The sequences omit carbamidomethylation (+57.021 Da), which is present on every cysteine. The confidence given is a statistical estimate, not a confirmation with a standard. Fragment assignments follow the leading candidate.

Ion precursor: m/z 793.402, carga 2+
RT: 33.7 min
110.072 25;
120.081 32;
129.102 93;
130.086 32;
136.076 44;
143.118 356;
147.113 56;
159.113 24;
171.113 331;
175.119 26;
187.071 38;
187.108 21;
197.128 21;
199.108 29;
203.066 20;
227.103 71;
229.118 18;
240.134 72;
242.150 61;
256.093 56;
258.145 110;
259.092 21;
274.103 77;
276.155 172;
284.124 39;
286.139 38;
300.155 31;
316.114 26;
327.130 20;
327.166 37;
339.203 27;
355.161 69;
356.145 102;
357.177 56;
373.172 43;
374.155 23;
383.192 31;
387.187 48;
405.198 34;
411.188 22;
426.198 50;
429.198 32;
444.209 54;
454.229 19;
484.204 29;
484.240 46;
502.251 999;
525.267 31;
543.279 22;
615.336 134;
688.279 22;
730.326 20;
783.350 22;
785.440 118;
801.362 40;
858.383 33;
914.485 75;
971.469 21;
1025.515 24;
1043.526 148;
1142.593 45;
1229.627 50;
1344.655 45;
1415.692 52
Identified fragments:
ion	m/z
y1 +K	147.113
y2 +E	276.155
y3 +E	405.198
y4 +P	502.251
y5 +I	615.336
y7 +GI	785.440
y8 +E	914.485
y9 +E	1043.526
y10 +V	1142.593
y11 +S	1229.627
y12 +D	1344.655
y13 +A	1415.692
b2 +AV	171.113
b3 +A	242.150
b4 +D	357.177
b5 +S	444.209
b6 +V	543.279
b8 +EE	801.362
b9 +G	858.383
b10 +I	971.469
y1-18	129.102
y1-17	130.086
y2-18	258.145
y3-18	387.187
y4-18	484.240
y9-18	1025.515
b5-18	426.198
b6-18	525.267
b8-18	783.350
a2	143.118
int(SV-28)	159.113
int(AD)	187.071
int(SV)	187.108
int(PE-28)	199.108
int(DS)	203.066
int(PE)	227.103
int(VE)	229.118
int(ADS-18)	256.093
int(EE)	259.092
int(ADS)	274.103
int(VAD)	286.139
int(EGI)	300.155
int(EEG)	316.114
int(PEE)	356.145
int(VADS)	373.172
int(EEGI)	429.198
Candidates, best first:
1. AVADSVEEGIIPEEK - secure
Molecular formula: C68H112N16O27; Bond coverage: 13 of 14; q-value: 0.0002; Species: Methanothermobacter thermautotrophicus; Neutral mass: 1584.789 Da; Order taken from the database: A1-V2

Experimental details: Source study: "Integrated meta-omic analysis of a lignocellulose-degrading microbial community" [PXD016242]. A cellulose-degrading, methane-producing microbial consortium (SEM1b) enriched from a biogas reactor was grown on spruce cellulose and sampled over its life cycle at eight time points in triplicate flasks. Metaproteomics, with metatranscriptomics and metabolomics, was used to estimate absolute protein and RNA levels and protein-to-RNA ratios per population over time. Sample details: organism: SEM1b microbial consortium (Ruminiclostridium thermocellum, Coprothermobacter proteolyticus, Methanothermobacter thermautotrophicus and others); material: cells from culture; medium: spruce cellulose medium; time: 23 h. The digest was prepared with trypsin. Note that the data were acquired on Q Exactive with HCD fragmentation.